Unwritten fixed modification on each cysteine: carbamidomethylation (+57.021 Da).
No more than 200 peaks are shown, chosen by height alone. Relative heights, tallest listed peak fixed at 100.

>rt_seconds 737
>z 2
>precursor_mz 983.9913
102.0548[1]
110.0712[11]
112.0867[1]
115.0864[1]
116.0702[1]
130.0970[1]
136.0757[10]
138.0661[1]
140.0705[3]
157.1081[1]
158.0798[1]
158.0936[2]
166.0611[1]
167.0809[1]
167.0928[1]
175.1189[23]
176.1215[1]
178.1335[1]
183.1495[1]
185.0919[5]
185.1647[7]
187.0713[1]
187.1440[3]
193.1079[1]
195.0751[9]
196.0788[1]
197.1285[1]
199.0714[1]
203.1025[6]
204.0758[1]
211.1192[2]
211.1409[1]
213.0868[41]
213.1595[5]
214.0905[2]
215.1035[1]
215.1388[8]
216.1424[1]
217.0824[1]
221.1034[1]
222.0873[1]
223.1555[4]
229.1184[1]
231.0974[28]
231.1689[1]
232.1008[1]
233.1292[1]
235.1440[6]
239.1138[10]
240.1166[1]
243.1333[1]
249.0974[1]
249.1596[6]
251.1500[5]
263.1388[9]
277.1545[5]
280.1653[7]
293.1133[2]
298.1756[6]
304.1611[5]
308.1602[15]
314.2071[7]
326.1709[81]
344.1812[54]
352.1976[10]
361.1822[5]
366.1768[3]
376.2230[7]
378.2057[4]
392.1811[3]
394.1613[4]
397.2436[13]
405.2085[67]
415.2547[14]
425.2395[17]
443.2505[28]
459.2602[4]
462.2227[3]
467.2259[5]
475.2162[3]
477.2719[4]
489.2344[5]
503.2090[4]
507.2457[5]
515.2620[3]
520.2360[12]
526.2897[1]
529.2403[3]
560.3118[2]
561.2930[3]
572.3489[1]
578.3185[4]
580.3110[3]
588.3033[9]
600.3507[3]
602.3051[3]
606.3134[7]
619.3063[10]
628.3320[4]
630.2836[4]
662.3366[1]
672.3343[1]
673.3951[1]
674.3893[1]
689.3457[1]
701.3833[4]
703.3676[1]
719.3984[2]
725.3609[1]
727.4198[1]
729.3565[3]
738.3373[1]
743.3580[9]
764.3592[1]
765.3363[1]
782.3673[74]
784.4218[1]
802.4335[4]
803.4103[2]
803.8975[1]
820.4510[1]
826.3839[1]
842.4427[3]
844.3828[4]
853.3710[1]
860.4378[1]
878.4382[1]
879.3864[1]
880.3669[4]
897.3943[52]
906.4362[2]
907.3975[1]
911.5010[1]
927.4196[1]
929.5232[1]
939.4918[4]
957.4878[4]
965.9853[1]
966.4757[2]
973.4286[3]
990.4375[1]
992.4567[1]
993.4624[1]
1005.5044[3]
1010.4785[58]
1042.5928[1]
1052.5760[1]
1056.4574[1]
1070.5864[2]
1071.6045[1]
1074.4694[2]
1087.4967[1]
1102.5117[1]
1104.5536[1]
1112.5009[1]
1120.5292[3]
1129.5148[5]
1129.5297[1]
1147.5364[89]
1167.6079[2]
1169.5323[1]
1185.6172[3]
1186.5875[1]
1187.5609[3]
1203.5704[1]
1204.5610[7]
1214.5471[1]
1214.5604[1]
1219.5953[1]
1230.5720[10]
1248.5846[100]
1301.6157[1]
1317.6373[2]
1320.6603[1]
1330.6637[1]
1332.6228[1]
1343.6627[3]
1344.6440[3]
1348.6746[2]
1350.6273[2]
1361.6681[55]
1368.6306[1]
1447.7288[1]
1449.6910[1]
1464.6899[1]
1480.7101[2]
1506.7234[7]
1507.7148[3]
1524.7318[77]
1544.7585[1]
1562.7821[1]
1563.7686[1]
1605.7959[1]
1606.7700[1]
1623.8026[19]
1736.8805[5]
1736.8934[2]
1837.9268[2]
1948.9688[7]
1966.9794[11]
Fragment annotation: y1 at 175.1189; y2 at 304.1611; y3 at 405.2085; y4 at 520.2360; y5 at 619.3063; y6 at 782.3673; y7 at 897.3943; y8 at 1010.4785; y9 at 1147.5364; y10 at 1248.5846; y11 at 1361.6681; y12 at 1524.7318; y13 at 1623.8026; y14 at 1736.8805; y15 at 1837.9268; b2 at 231.0974; b3 at 344.1812; b4 at 443.2505; b5 at 606.3134; b6 at 719.3984; b7 at 820.4510; b9 at 1070.5864; b10 at 1185.6172; b11 at 1348.6746; b13 at 1562.7821; y1-H2O at 157.1081; y1-NH3 at 158.0936; y4-NH3 at 503.2090; y6-H2O at 764.3592; y6-NH3 at 765.3363; y7-H2O at 879.3864; y7-NH3 at 880.3669; y9-H2O at 1129.5297; y10-H2O at 1230.5720; y11-H2O at 1343.6627; y11-NH3 at 1344.6440; y11-H2O^2+ at 672.3343; y12-H2O at 1506.7234; y13-H2O at 1605.7959; y13-NH3 at 1606.7700; y13-NH3^2+ at 803.8975; y14-NH3^2+ at 860.4378; b2-H2O at 213.0868; b3-H2O at 326.1709; b4-H2O at 425.2395; b5-H2O at 588.3033; b6-H2O at 701.3833; b7-H2O at 802.4335; b8-H2O at 939.4918; b9-H2O at 1052.5760; b10-H2O at 1167.6079; b11-H2O at 1330.6637; b13-H2O at 1544.7585; a1 at 102.0548; a2 at 203.1025; a4 at 415.2547; a5 at 578.3185; a9 at 1042.5928; parent at 1966.9794; internal LV-CO at 185.1647; internal TL-CO at 187.1440; internal TL-H2O at 197.1285; internal DT-H2O at 199.0714; internal TH-CO at 211.1192; internal LV at 213.1595; internal VD at 215.1035; internal TL at 215.1388; internal DT at 217.0824; internal TH-H2O at 221.1034; internal HL-CO at 223.1555; internal LD at 229.1184; internal VY-CO at 235.1440; internal TH at 239.1138; internal YL-CO at 249.1596; internal HL at 251.1500; internal VY at 263.1388; internal YL at 277.1545; internal TLV at 314.2071; internal LTH at 352.1976; internal HLD at 366.1768; internal LVY at 376.2230; internal LDY at 392.1811; internal THLD at 467.2259; internal TLVY at 477.2719; internal YLTH at 515.2620; internal HLDY at 529.2403; imm H at 110.0712; imm R-NH3 at 112.0867; imm Y at 136.0757; y1 isotope at 176.1215; b2-H2O isotope at 214.0905; internal TL isotope at 216.1424; b2 isotope at 232.1008; internal TH isotope at 240.1166; y12-H2O isotope at 1507.7148
What it could be: {"ETLVYLTHLDYVDTER": 0.99}
Modifications: none
Elemental formula: C88H135N21O30
Precursor mass error: -0.2 ppm
Cleavages seen: 15 of 15
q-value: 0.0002

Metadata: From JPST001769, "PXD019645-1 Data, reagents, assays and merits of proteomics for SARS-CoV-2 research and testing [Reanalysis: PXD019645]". Cleavage enzyme: trypsin. What were the spectra measured on? Orbitrap Fusion Lumos.